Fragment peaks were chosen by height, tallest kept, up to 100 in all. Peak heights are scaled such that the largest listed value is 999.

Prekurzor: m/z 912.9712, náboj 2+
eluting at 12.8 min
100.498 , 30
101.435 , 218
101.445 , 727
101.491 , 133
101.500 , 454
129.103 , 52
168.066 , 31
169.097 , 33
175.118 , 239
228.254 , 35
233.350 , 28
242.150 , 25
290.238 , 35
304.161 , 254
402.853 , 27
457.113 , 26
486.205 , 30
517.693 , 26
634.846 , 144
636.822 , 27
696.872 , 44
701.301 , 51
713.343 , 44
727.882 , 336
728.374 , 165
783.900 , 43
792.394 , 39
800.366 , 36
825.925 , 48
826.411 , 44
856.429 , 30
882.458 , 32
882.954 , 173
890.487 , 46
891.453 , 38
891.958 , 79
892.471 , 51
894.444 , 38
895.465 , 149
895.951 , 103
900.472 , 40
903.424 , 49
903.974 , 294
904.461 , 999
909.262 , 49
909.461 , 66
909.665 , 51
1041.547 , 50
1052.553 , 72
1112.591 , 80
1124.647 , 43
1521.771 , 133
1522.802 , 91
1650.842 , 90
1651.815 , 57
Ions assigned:
| m/z | ion |
|---|---|
| 175.118 | y1 +R |
| 304.161 | y2 +E |
| 701.301 | y5 +HME |
| 800.366 | y6 +V |
| 1041.547 | y8 +KL |
| 1112.591 | y9 +A |
| 634.846 | y10^2 +R |
| 727.882 | y12^2 +GE |
| 792.394 | y13^2 +E |
| 856.429 | y14^2 +Q |
| 242.150 | b2 +LQ |
| 1124.647 | b10 |
| 696.872 | b12^2 +HM |
| 1521.771 | b13 +E |
| 1650.842 | b14 +E |
| 825.925 | b14^2 |
| 783.900 | y13-NH3^2 |
| 895.465 | b8-NH3 |
| 903.974 | parent-H2O^2 |
| 904.461 | parent-NH3^2 |
ID: LQEGERAKLVHMEER
Probability: 99%
Mods: none; Molecular formula: C76H129N25O25S; Theoretical neutral mass: 1823.9312 Da; Observed mass: 1823.928 Da

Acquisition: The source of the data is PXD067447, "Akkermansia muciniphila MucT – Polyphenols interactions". Sample from Akkermansia muciniphila ATCC BAA-835. Conditions of this sample: strain: MucT (ATCC BAA-835); material: cells; medium: basal medium; treatment: vehicle control; time: 21 h. Digestion was done with trypsin. Setup: Orbitrap Exploris 480, HCD.